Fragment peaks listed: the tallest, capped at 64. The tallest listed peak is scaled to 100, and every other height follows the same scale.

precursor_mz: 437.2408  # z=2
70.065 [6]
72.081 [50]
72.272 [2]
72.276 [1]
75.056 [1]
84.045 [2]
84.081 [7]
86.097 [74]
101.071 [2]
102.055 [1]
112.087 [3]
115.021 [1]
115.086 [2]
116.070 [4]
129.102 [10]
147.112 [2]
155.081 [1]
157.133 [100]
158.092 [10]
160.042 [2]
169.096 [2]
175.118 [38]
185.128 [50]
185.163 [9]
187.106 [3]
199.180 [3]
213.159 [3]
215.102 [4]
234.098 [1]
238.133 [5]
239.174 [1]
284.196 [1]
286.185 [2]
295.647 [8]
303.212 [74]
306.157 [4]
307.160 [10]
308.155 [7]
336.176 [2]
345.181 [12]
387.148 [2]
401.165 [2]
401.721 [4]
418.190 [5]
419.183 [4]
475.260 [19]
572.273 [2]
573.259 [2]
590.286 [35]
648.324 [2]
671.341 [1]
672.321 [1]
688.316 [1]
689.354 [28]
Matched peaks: y(1) +R = 175.118, y(2) +K = 303.212, y(4) +GD = 475.260, y(4)(2+) = 238.133, y(5) +D = 590.286, y(5)(2+) = 295.647, y(6) +V = 689.354, y(6)(2+) = 345.181, y(7)(2+) +L = 401.721, b(2) +AL = 185.128, b(3) +V = 284.196, y(1)-NH3 = 158.092, y(2)-NH3 = 286.185, y(5)-H2O = 572.273, y(5)-NH3 = 573.259, y(6)-H2O = 671.341, y(6)-NH3 = 672.321, y(6)-H2O(2+) = 336.176, a(2) = 157.133, internal LV-CO = 185.163, internal VD-CO = 187.106, internal LV = 213.159, internal VD = 215.102, internal VDGD = 387.148, Imm-V = 72.081, Imm-K-NH3 = 84.081, Imm-L/I = 86.097, Imm-R-NH3 = 112.087
Suggested sequence: ALVDGDKR (99%)
Calculated mass: 872.4716 Da; Precursor mass error: -5.2 ppm; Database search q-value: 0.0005; Source protein: Rhamnogalacturonan lyase domain-containing protein (NITMOv2_3655, A0A0K2GHF5); Location: 63-70; Organism: Nitrospira moscoviensis; Observed mass: 872.467 Da; Order taken from the database: G5-D6

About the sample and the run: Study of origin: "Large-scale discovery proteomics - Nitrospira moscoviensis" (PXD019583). Taxonomy: Nitrospira moscoviensis. Sample conditions: run type: fraction series; strain: M-1; genome: NZ_CP011801.1; material: cells; medium: NOB mineral salts medium with nitrite; setting: membrane bioreactor, steady state; extract: soluble protein fraction, high pH reversed-phase fractionated; fraction: high pH fraction 1. Enzyme used for proteolysis: trypsin. Which instrument? Q Exactive.